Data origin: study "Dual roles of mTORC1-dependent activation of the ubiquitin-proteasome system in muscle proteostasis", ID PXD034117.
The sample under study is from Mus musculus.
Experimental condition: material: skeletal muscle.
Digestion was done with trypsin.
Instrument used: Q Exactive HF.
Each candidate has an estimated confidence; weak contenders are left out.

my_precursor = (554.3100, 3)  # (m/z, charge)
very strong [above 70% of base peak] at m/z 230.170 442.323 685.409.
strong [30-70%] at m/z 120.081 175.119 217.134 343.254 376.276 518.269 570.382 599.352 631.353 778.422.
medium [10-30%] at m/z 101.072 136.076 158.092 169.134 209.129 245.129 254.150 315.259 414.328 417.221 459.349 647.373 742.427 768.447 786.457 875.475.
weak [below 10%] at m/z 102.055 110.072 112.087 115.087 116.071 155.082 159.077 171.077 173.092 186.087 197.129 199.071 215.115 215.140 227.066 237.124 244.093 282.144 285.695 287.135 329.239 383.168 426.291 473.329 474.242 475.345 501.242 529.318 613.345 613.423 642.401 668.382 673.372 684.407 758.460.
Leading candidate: [+229.1629]-LVQDTPFLTGQGR (confidence 0.90)
Molecular formula: C71[13C]4H122N19[15N]O22 | Calculated monoisotopic mass: 1659.9147 Da | Bond coverage: 10 of 12 | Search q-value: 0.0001 | From protein: Caspase recruitment domain-containing protein 19 (Card19, Q9D1I2) | Species: Mus musculus | Neutral mass: 1659.908 Da | Residues whose order the peaks leave open: G10-G12
Annotated peaks: 101.072 [imm Q], 112.087 [imm R-NH3], 120.081 [imm F], 158.092 [y(1)-NH3], 159.077 [internal TG], 175.119 [y(1)], 186.087 [internal GQ], 197.129 [internal LT-H2O], 215.115 [y(2)-NH3], 215.140 [internal LT], 217.134 [internal PF-CO], 230.170 [tag ion], 244.093 [internal QD], 245.129 [internal PF], 287.135 [internal TGQ], 315.259 [a(1)], 343.254 [b(1)], 414.328 [a(2)], 417.221 [y(4)], 442.323 [b(2)], 501.242 [y(5)-NH3], 518.269 [y(5)], 570.382 [b(3)], 613.345 [y(6)-H2O], 631.353 [y(6)], 668.382 [b(4)-NH3], 685.409 [b(4)], 758.460 [a(5)], 768.447 [b(5)-H2O], 778.422 [y(7)], 786.457 [b(5)], 875.475 [y(8)]